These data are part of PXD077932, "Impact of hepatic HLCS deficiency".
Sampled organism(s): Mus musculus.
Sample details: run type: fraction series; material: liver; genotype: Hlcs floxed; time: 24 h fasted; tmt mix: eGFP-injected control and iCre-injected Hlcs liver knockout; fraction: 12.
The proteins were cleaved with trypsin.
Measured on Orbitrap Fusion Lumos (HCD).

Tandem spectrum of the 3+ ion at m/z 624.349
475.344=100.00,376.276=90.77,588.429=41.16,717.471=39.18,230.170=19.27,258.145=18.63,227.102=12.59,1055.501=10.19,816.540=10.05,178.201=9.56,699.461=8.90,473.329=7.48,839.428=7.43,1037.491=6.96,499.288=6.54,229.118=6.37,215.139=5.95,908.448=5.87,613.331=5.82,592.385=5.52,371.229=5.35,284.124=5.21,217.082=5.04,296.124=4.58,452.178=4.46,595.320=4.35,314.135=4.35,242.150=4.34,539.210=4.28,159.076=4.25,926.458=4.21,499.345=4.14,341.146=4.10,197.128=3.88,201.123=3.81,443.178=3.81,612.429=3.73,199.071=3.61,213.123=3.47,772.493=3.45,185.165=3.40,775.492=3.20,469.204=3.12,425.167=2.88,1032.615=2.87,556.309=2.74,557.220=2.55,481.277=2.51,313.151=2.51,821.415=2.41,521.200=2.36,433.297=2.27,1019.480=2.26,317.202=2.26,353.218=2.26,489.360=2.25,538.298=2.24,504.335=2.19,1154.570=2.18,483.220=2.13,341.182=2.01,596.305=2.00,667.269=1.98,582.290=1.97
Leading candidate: TGVLQGGPESEVEIVK[TMT6plex]
Probability: 0.99
Bond coverage: 13 of 15; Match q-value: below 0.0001; From protein: Pyruvate kinase PKLR (Pklr, P53657); Protein's organism: Mus musculus; Order not shown by the fragments: T1-G2, P8-E9
Fragment matches:
376.276  y_1
475.344  y_2
588.429  y_3
717.471  y_4
816.540  y_5
1032.615  y_7
159.076  b_2
258.145  b_3
371.229  b_4
499.288  b_5
556.309  b_6
613.331  b_7
839.428  b_9
926.458  b_10
1055.501  b_11
1154.570  b_12
699.461  y_4-H2O
353.218  b_4-H2O
481.277  b_5-H2O
538.298  b_6-H2O
595.320  b_7-H2O
596.305  b_7-NH3
821.415  b_9-H2O
908.448  b_10-H2O
1037.491  b_11-H2O
199.071  ES-H2O internal
201.123  EV-CO internal
217.082  ES internal
227.102  PE internal
229.118  EV internal
242.150  LQ internal
284.124  GPE internal
296.124  PES-H2O internal
314.135  PES internal
341.146  GGPE internal
443.178  PESE internal
230.170  cleaved tag